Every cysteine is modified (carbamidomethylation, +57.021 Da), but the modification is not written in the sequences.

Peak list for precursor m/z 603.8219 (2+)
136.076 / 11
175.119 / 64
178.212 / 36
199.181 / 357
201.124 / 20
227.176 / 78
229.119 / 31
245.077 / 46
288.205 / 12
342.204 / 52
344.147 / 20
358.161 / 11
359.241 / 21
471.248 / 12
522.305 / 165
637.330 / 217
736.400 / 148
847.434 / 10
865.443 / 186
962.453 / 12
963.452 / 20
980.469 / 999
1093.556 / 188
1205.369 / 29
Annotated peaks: 175.12 -> y1; 288.21 -> y2; 359.24 -> y3; 522.31 -> y4; 637.33 -> y5; 736.40 -> y6; 865.44 -> y7; 980.47 -> y8; 1093.56 -> y9; 227.18 -> b2; 342.20 -> b3; 471.25 -> b4; 847.43 -> y7-H2O; 962.45 -> y8-H2O; 963.45 -> y8-NH3; 199.18 -> a2; 201.12 -> internal LD-CO; 229.12 -> internal LD; 245.08 -> internal DE; 344.15 -> internal DEV; 358.16 -> internal LDE; 136.08 -> Y immonium
Leading candidate: LLDEVDYALR 0.99
Molecular formula: C54H87N13O18
Precursor mass error: +0.0 ppm
Bond coverage: 9 of 9
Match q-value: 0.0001
Residues whose order the peaks leave open: none

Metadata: Organisms in this study: Spodoptera frugiperda and Trichoplusia ni. The sample: strain: High Five; material: cells; extract: tryptic peptides, high pH reversed-phase prefractionated; method: MaxQuant Andromeda peak list, HCD FTMS. The peptides come from proteins digested with trypsin. Multiply charged fragments may be listed at their singly charged m/z, since the data were charge-deconvoluted.